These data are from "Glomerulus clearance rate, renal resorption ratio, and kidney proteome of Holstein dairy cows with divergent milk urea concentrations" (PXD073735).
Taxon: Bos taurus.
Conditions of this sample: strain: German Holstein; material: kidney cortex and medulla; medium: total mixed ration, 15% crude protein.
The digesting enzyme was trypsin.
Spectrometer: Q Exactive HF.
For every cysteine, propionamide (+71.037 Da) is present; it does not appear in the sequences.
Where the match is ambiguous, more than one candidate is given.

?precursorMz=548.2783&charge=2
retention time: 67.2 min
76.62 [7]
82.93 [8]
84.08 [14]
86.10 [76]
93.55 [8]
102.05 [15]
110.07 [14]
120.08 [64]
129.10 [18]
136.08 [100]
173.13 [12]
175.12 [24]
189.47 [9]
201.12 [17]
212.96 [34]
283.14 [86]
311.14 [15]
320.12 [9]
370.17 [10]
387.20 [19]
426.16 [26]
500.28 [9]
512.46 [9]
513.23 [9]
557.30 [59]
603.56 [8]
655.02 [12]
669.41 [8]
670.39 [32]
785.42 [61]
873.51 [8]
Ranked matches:
1) YFDLGLPN[Deamidated]R [probable, 95%]
PTMs: deamidation on N8; Calculated mass: 1094.5397 Da; Precursor mass error: +2.2 ppm; Explained intensity: 73%; Protein's organism: Bos taurus
Interpreted peaks: 86.10 [immonium L/I], 120.08 [immonium F], 136.08 [immonium Y], 175.12 [y1], 283.14 [a2], 311.14 [b2], 370.17 [y3-NH3], 387.20 [y3], 426.16 [b3], 500.28 [y4], 557.30 [y5], 670.39 [y6], 785.42 [y7]